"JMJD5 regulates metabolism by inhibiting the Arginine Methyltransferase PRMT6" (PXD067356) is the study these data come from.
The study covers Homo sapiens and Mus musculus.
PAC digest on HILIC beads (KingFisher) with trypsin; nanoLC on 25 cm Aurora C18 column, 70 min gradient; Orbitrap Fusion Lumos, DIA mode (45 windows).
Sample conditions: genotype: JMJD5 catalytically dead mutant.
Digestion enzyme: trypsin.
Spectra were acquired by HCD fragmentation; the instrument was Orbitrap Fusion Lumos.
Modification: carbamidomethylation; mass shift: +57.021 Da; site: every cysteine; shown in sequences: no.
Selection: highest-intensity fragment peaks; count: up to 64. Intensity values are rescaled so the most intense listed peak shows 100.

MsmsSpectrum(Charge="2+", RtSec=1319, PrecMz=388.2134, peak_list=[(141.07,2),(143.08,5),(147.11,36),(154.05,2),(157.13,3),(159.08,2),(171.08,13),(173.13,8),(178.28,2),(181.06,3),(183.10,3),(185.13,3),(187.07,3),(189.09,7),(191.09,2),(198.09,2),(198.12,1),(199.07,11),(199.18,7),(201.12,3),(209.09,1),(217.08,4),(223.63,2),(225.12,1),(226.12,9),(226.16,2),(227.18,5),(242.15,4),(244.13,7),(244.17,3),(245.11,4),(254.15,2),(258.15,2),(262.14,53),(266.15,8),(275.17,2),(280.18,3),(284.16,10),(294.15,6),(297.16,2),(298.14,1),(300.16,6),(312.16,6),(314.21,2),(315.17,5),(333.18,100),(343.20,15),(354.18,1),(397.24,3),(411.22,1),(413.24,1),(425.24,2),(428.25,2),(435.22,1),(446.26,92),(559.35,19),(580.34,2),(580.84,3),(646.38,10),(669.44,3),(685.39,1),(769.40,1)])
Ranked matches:
1. ESLIADK (medium, 75%)
2. ESILADK (very low, 25%)
The I/L forms fit the peaks equally well.
Neutral mass: 774.412 Da
Marked peaks for the leading candidate: {"333.18": "y3", "446.26": "y4", "262.14": "y2", "147.11": "y1", "559.35": "y5", "199.07": "b2-H2O", "646.38": "y6", "173.13": "internal-SL-CO", "189.09": "a2", "199.18": "internal-LI-CO", "244.13": "y2-H2O", "312.16": "b3-H2O", "300.16": "internal-IAD", "227.18": "internal-LI", "315.17": "y3-H2O", "217.08": "b2", "245.11": "y2-NH3", "185.13": "internal-IA", "201.12": "internal-SL", "280.18": "y5++", "157.13": "internal-IA-CO", "187.07": "internal-AD", "425.24": "b4-H2O", "223.63": "y4++", "314.21": "internal-SLI", "428.25": "y4-H2O", "159.08": "internal-AD-CO", "413.24": "internal-LIAD"}